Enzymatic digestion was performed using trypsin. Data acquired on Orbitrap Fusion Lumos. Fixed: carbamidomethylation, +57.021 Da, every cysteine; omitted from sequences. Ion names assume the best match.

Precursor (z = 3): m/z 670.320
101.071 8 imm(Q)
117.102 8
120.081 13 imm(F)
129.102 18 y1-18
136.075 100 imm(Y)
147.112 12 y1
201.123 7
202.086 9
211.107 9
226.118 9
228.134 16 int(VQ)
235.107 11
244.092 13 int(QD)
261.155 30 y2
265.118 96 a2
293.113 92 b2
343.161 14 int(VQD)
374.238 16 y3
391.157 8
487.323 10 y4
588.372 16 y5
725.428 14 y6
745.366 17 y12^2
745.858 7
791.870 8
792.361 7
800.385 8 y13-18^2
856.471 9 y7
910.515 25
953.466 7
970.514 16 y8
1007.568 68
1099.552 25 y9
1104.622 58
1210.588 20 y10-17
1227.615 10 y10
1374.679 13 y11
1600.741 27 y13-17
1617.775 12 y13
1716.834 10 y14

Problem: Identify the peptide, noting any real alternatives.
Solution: {"YEVQDFQENMHTLLNK": 0.99}

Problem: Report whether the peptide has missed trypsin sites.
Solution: The peptide contains none.

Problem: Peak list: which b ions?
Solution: b2.